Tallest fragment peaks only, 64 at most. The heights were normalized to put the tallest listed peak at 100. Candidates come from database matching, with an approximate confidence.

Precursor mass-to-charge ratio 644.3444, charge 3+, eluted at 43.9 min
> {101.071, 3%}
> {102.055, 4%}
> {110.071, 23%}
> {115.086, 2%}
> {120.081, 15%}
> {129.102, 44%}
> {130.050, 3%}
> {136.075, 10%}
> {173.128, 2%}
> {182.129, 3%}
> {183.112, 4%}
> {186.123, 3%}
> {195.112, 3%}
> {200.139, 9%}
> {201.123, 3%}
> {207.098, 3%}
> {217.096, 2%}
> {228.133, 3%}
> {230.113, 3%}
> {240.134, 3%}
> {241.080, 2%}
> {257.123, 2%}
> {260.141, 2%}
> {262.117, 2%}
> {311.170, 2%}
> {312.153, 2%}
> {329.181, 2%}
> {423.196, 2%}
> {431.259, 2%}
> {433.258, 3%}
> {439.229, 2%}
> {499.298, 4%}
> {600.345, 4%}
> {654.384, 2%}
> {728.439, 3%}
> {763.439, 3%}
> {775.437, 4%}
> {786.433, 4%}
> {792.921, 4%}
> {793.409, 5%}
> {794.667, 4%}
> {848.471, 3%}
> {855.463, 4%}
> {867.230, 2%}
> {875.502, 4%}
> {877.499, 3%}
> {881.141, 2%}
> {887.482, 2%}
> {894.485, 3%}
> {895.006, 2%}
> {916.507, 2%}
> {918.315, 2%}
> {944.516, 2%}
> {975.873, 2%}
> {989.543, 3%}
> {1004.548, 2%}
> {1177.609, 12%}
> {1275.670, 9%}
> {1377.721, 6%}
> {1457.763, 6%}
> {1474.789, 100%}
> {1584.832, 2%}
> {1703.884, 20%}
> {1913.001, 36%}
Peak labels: 499.298 is y5 | 600.345 is y6 +T | 728.439 is y7 +K | 875.502 is y8 +F | 989.543 is y9 +N | 1177.609 is y11 +GM | 1377.721 is y13 +TV | 1474.789 is y14 +P | 1703.884 is y16 +TQ | 228.133 is b2 +QV | 329.181 is b3 +T | 1457.763 is y14-17 | 1584.832 is y15-18 | 792.921 is y15-18^2 | 311.170 is b3-18 | 312.153 is b3-17 | 439.229 is b4-18 | 101.071 is a1 | 200.139 is a2 | 173.128 is int(VT-28) | 183.112 is int(VT-18) | 201.123 is int(VT) | 230.113 is int(TQ) | 262.117 is int(NF) | 120.081 is imm. F
Sequence: QVTQPTVGMNFKTPRGAV (firm, 99%)
PTMs: none | Chemical formula: C84H139N25O25S | Precursor error: +1.0 ppm | Share of listed intensity explained: 51% | Protein's organism: Bos taurus | Observed mass: 1930.011 Da | Order not fixed by the main ion series: Q1-V2, T6-V7, G8-M9, P14-V18

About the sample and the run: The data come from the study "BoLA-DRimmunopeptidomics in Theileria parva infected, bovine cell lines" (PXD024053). Organism of origin: Bos taurus. Note that the peptides were measured with no protease digestion.